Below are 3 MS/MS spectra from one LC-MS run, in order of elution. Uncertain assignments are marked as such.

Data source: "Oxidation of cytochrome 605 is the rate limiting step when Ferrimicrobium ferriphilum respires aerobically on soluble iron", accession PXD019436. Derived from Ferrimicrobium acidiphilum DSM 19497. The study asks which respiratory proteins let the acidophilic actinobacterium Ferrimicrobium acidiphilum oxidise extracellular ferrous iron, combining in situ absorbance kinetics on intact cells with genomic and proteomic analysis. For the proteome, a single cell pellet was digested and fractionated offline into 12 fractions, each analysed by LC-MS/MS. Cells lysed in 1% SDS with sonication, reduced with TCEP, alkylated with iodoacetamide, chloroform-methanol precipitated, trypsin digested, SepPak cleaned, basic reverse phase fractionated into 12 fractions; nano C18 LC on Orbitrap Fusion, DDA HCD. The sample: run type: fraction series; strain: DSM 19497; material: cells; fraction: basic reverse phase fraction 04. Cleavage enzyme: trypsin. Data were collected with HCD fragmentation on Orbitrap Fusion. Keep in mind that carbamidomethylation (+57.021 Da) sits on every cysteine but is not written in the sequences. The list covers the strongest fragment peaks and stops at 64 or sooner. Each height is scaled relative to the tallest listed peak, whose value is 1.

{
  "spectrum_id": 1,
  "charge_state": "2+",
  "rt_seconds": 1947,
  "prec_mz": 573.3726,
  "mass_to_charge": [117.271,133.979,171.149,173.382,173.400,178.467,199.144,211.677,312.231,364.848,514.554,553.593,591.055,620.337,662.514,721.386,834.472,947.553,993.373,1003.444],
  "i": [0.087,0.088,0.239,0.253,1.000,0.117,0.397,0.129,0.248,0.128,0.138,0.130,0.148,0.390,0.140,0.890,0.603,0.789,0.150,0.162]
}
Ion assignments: nothing assigned
Peptide call: unassigned

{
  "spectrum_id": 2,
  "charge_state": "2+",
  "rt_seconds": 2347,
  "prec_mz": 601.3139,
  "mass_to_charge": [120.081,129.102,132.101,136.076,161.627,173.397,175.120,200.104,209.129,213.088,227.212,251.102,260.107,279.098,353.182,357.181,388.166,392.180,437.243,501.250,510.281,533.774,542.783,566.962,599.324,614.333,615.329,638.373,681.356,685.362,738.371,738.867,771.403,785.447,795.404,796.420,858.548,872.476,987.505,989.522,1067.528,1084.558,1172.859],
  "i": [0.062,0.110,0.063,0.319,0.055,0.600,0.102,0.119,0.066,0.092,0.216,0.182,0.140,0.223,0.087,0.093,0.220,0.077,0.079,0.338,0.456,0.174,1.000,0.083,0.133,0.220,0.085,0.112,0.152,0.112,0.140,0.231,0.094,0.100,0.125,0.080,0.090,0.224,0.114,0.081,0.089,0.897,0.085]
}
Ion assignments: nothing assigned
Peptide call: unknown

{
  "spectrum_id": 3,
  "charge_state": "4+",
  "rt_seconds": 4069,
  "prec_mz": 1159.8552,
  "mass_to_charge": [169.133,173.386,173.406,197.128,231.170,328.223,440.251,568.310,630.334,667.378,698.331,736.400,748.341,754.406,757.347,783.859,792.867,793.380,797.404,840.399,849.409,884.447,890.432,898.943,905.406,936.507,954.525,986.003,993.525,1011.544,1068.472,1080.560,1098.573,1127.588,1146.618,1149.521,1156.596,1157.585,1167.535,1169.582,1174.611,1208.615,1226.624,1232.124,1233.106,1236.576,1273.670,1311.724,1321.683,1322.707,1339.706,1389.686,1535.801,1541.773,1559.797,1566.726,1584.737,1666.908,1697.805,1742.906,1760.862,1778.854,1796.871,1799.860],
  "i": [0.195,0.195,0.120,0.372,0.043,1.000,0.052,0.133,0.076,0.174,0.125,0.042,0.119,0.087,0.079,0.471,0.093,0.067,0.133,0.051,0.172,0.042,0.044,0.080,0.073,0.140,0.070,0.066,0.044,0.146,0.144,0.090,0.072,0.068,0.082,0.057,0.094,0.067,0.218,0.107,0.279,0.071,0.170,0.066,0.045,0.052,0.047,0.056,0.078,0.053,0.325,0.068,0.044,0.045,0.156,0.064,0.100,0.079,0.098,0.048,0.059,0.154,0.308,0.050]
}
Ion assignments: nothing assigned
Peptide call: no reliable match